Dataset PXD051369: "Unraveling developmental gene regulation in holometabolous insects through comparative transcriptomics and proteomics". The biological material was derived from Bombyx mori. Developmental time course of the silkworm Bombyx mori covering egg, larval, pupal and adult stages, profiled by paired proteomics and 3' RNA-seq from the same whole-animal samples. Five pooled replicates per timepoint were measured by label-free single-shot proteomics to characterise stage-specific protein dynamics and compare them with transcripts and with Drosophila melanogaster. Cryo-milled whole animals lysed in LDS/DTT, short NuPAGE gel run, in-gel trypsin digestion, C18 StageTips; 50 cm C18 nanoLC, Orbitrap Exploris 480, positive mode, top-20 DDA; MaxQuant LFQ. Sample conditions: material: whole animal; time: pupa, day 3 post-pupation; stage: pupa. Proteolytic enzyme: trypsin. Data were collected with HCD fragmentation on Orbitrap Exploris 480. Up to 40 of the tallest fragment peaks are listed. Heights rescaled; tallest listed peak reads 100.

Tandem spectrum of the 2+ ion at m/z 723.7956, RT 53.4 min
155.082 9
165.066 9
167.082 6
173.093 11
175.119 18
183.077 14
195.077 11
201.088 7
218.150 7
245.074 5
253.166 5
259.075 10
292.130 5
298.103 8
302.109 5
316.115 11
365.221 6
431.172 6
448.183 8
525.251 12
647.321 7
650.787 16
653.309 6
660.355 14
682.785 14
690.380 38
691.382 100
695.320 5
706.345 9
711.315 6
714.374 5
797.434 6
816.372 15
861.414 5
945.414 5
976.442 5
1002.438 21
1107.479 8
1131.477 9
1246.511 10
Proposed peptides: {"[+42.0106]-ASDEGEYQC[+57.0215]FAK": "probable"}
Mods: acetylation on the N-terminus and carbamidomethylation on C9
Elemental formula: C61H87N15O24S
Intensity explained: 30%
Order not fixed by the main ion series: A1-S2, A11-K12
Peak identities: 218.150 y2; 365.221 y3; 525.251 y4; 653.309 y5; 816.372 y6; 945.414 y7; 1002.438 y8; 1131.477 y9; 1246.511 y10; 201.088 b2; 316.115 b3; 183.077 b2-H2O; 298.103 b3-H2O; 173.093 a2